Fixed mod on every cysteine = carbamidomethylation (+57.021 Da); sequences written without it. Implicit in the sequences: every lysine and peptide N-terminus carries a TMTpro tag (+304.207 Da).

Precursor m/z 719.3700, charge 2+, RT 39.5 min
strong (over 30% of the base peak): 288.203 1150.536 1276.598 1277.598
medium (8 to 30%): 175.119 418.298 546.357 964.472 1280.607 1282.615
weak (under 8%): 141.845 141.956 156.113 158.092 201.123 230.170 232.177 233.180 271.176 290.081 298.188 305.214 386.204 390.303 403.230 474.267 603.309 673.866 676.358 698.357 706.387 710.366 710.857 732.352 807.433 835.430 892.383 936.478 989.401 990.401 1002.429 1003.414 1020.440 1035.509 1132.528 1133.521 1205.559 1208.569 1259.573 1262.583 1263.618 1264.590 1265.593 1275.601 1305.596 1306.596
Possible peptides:
* LQCEEADLR | confident, 99%
Molecular formula: C53[13C]7H101N15[15N]2O21S
Calculated monoisotopic mass: 1436.7254 Da
Mass error: +0.0 ppm
Bonds covered: 8 of 8
From protein: DENN domain-containing protein 5B (Dennd5b, A2RSQ0)
Position in protein: 486-494
Protein's organism: Mus musculus
Precursor neutral mass: 1436.725 Da
Residues the ladder does not order: none
What each peak is: 158.092 y1-NH3, 175.119 y1, 271.176 y2-NH3, 288.203 y2, 290.081 int. CE, 305.214 intact tag, 386.204 y3-NH3, 390.303 a1, 403.230 y3, 418.298 b1, 474.267 y4, 546.357 b2, 603.309 y5, 706.387 b3, 710.366 p-H2O^2, 710.857 p-NH3^2, 732.352 y6, 807.433 a4, 835.430 b4, 892.383 y7, 936.478 a5, 964.472 b5, 1002.429 y8-H2O, 1003.414 y8-NH3, 1020.440 y8, 1035.509 b6, 1132.528 b7-H2O, 1150.536 b7, 1263.618 b8

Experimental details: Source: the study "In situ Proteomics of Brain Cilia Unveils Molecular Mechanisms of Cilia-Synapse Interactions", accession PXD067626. Sampled organism(s): Mus musculus. Experimental condition: extract: streptavidin-enriched biotinylated proteins; fraction: fraction 1. Digestion of the proteins employed trypsin. Peptides were fragmented with HCD.